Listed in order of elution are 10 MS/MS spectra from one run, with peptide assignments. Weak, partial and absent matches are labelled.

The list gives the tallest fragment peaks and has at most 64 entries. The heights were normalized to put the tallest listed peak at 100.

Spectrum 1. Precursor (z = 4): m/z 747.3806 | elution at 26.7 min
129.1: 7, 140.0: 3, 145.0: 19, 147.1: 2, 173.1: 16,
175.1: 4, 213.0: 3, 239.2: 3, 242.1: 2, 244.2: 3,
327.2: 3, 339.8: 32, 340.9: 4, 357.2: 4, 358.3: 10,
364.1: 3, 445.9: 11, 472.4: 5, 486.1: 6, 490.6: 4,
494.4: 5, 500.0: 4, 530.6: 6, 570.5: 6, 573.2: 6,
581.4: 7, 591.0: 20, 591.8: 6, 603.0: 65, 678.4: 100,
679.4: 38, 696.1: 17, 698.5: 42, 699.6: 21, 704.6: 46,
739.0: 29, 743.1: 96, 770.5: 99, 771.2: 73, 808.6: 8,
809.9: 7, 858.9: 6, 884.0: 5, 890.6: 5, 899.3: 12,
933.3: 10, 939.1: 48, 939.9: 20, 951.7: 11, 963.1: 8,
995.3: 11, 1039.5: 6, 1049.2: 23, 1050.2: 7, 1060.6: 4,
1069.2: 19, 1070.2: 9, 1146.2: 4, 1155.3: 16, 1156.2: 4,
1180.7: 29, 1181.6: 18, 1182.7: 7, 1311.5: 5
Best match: unidentified

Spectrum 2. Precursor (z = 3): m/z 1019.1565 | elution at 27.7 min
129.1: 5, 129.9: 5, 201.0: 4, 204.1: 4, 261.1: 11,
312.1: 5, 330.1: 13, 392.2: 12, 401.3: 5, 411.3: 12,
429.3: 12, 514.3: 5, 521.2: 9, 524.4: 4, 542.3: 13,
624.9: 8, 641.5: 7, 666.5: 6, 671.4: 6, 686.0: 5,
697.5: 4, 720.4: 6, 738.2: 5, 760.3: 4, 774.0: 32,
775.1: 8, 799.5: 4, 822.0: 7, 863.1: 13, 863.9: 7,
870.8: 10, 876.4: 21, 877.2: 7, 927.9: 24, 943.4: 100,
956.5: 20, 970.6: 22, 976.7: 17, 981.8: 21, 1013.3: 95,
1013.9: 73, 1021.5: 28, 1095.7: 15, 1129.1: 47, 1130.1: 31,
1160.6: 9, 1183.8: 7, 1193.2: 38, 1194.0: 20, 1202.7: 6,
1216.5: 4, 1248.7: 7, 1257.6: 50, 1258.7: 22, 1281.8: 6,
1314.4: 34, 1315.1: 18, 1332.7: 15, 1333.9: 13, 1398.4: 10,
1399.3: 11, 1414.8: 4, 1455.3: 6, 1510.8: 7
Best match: unassigned

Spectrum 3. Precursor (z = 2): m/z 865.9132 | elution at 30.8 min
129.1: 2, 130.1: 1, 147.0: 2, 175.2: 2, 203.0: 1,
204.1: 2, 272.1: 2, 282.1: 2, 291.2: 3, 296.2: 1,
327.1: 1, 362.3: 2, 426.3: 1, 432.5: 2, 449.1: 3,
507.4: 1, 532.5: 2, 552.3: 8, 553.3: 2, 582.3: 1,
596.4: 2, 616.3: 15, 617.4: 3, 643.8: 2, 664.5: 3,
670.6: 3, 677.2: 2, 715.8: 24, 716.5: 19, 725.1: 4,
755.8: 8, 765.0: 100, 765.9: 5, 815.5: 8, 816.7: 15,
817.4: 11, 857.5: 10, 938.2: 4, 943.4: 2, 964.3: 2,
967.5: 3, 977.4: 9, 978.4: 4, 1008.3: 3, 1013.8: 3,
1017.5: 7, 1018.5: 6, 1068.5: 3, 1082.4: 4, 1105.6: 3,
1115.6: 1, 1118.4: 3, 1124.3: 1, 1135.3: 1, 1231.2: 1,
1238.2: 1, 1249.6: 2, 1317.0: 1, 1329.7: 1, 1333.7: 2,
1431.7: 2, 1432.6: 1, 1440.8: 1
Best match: SALRGMGM[Oxidation]TDVFSQSK
Certainty: 0.85
Also possible: anything else (prob. 0.15)
Fragment matches:
129.1: 2 = ?, 130.1: 1 = ?, 147.0: 2 = y1, 175.2: 2 = ?, 203.0: 1 = ?,
204.1: 2 = ?, 272.1: 2 = b3, 282.1: 2 = ?, 291.2: 3 = ?, 296.2: 1 = ?,
327.1: 1 = ?, 362.3: 2 = ?, 426.3: 1 = ?, 432.5: 2 = ?, 449.1: 3 = y4,
507.4: 1 = ?, 532.5: 2 = ?, 552.3: 8 = ?, 553.3: 2 = ?, 582.3: 1 = ?,
596.4: 2 = ?, 616.3: 15 = b6, 617.4: 3 = b6 13C, 643.8: 2 = ?, 664.5: 3 = ?,
670.6: 3 = ?, 677.2: 2 = ?, 715.8: 24 = ?, 716.5: 19 = ?, 725.1: 4 = ?,
755.8: 8 = ?, 765.0: 100 = ?, 765.9: 5 = ?, 815.5: 8 = ?, 816.7: 15 = ?,
817.4: 11 = ?, 857.5: 10 = ?, 938.2: 4 = ?, 943.4: 2 = ?, 964.3: 2 = ?,
967.5: 3 = ?, 977.4: 9 = ?, 978.4: 4 = ?, 1008.3: 3 = ?, 1013.8: 3 = ?,
1017.5: 7 = ?, 1018.5: 6 = ?, 1068.5: 3 = ?, 1082.4: 4 = ?, 1105.6: 3 = ?,
1115.6: 1 = ?, 1118.4: 3 = b11-17, 1124.3: 1 = ?, 1135.3: 1 = ?, 1231.2: 1 = ?,
1238.2: 1 = ?, 1249.6: 2 = ?, 1317.0: 1 = ?, 1329.7: 1 = ?, 1333.7: 2 = ?,
1431.7: 2 = ?, 1432.6: 1 = ?, 1440.8: 1 = ?

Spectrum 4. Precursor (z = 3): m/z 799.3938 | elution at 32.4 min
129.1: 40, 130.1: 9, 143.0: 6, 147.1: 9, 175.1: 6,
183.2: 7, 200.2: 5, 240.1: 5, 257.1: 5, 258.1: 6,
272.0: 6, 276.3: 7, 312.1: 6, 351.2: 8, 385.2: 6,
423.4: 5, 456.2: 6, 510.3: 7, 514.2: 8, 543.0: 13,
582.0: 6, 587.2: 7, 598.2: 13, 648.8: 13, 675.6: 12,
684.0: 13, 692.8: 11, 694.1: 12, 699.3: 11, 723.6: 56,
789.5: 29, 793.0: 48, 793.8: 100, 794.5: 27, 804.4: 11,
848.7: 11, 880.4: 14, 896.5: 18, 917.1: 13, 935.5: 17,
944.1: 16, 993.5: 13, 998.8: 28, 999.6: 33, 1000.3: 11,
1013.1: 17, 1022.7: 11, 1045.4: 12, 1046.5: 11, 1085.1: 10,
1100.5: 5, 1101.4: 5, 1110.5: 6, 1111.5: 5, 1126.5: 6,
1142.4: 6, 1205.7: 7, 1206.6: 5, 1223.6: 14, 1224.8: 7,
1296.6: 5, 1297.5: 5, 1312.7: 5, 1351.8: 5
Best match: LDGSHQELETLKQQAGQEQEK
Certainty: 0.98
Fragment matches:
129.1: 40 = y1-18, 130.1: 9 = ?, 143.0: 6 = ?, 147.1: 9 = y1, 175.1: 6 = ?,
183.2: 7 = ?, 200.2: 5 = ?, 240.1: 5 = ?, 257.1: 5 = ?, 258.1: 6 = ?,
272.0: 6 = ?, 276.3: 7 = y2, 312.1: 6 = ?, 351.2: 8 = ?, 385.2: 6 = ?,
423.4: 5 = ?, 456.2: 6 = ?, 510.3: 7 = b5, 514.2: 8 = ?, 543.0: 13 = ?,
582.0: 6 = ?, 587.2: 7 = ?, 598.2: 13 = ?, 648.8: 13 = ?, 675.6: 12 = y17^3,
684.0: 13 = ?, 692.8: 11 = ?, 694.1: 12 = ?, 699.3: 11 = ?, 723.6: 56 = y19^3,
789.5: 29 = y7, 793.0: 48 = ?, 793.8: 100 = parent-18^3, 794.5: 27 = ?, 804.4: 11 = b14^2,
848.7: 11 = ?, 880.4: 14 = b8, 896.5: 18 = ?, 917.1: 13 = ?, 935.5: 17 = ?,
944.1: 16 = y16^2, 993.5: 13 = ?, 998.8: 28 = ?, 999.6: 33 = ?, 1000.3: 11 = ?,
1013.1: 17 = ?, 1022.7: 11 = ?, 1045.4: 12 = y9, 1046.5: 11 = ?, 1085.1: 10 = ?,
1100.5: 5 = ?, 1101.4: 5 = ?, 1110.5: 6 = b10, 1111.5: 5 = b10 13C, 1126.5: 6 = ?,
1142.4: 6 = ?, 1205.7: 7 = ?, 1206.6: 5 = ?, 1223.6: 14 = b11, 1224.8: 7 = b11 13C,
1296.6: 5 = ?, 1297.5: 5 = ?, 1312.7: 5 = ?, 1351.8: 5 = b12

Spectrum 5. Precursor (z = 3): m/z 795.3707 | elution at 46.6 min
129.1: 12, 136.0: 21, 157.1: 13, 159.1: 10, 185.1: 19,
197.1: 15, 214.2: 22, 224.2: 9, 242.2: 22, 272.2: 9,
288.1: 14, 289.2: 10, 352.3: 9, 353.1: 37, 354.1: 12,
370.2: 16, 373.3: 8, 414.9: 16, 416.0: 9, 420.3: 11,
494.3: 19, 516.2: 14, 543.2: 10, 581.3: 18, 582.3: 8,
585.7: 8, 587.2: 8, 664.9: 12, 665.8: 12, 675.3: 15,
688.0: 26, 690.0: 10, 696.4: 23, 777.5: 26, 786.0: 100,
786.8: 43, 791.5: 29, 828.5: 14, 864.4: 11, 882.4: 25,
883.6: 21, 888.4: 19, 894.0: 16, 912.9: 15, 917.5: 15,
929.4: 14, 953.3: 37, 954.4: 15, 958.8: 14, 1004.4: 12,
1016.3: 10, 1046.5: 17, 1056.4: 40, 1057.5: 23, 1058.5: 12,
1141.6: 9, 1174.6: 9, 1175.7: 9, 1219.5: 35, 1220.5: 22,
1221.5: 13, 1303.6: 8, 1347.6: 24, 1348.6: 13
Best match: no confident match

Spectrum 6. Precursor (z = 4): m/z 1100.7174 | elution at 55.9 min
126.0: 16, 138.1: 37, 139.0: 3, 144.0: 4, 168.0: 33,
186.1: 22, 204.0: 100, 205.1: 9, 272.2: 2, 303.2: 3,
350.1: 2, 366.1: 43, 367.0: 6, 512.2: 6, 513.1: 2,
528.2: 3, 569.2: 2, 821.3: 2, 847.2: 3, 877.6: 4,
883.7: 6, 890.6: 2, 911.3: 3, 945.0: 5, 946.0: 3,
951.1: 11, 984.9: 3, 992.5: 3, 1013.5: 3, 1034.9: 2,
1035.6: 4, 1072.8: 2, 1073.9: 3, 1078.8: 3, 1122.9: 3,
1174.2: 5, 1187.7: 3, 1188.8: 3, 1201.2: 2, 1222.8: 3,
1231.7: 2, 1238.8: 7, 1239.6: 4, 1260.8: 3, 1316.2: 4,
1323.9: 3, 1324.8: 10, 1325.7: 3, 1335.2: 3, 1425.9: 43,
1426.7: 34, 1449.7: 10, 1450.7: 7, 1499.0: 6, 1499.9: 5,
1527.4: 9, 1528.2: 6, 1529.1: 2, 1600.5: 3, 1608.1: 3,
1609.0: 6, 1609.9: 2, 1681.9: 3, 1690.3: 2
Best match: unknown

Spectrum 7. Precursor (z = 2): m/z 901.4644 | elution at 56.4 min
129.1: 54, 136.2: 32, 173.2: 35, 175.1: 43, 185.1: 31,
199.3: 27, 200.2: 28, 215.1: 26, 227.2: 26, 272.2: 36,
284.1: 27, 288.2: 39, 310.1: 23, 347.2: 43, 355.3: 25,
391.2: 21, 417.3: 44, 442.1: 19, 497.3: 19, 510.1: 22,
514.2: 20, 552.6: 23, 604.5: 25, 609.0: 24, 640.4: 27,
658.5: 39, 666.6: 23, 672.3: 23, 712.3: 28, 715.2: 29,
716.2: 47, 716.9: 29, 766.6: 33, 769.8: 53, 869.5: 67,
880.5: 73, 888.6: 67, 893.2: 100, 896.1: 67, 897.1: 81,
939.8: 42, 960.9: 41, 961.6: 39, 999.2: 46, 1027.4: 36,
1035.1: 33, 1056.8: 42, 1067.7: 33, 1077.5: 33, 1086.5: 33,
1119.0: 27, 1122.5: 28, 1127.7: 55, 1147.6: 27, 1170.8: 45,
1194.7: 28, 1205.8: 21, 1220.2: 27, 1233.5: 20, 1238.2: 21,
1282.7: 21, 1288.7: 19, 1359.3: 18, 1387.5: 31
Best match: no reliable match

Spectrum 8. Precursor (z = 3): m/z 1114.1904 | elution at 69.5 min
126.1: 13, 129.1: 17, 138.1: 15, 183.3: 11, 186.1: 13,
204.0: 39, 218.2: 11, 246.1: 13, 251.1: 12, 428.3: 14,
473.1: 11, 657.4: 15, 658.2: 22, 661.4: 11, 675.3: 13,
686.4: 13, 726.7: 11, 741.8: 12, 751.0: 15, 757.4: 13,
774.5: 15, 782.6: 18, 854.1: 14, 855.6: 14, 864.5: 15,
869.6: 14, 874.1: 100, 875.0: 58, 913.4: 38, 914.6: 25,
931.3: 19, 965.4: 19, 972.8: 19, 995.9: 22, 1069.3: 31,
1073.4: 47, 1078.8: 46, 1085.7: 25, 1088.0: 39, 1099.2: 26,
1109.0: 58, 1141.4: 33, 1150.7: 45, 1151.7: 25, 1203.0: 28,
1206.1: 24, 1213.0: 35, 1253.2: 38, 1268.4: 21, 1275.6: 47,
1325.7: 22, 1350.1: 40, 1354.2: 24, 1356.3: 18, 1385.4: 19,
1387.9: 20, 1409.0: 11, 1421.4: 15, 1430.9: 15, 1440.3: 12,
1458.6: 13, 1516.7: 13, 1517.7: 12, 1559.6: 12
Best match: no peptide assigned

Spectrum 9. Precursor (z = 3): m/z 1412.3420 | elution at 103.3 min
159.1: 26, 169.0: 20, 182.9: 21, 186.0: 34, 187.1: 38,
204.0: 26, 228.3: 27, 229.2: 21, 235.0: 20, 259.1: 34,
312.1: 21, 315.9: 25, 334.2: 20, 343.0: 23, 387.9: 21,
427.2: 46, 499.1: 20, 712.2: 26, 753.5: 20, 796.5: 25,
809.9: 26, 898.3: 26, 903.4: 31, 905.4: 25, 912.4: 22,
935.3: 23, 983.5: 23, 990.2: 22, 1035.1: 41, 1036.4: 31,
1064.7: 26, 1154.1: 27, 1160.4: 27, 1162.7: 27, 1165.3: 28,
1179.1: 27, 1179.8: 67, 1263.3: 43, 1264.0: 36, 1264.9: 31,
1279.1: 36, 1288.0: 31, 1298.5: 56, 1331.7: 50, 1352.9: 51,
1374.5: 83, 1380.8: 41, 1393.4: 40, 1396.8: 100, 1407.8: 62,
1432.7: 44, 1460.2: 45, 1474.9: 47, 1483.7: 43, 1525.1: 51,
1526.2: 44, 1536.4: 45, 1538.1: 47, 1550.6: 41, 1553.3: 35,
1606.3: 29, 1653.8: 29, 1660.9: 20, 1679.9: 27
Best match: not identified

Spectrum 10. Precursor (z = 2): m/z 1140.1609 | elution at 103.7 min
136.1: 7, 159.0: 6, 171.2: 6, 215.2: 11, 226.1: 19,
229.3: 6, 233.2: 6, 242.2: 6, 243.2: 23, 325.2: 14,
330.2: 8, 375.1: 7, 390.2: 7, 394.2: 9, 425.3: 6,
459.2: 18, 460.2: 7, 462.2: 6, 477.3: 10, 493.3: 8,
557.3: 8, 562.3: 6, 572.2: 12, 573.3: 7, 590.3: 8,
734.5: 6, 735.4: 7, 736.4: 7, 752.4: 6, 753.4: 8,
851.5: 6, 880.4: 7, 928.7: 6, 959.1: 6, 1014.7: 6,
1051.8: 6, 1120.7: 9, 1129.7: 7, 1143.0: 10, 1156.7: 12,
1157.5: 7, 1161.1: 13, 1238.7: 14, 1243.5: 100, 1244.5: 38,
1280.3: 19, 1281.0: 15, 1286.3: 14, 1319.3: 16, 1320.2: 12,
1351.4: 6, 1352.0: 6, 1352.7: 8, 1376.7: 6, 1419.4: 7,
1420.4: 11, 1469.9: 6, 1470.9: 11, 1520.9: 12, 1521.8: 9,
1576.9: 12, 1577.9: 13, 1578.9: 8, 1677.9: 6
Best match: none found

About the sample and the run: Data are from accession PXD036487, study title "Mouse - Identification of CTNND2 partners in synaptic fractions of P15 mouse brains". The sample analysed here came from Mus musculus. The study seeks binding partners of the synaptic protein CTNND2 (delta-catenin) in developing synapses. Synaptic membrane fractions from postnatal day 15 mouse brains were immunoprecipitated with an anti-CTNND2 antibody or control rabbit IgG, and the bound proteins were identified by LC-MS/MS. The sample: strain: Swiss; material: brain synaptic membrane fraction; time: postnatal day 15. Enzyme used for proteolysis: trypsin. Fragmentation was carried out by HCD, with Orbitrap Fusion as the instrument. Low-resolution MS/MS; allow 0.5 m/z on fragment masses.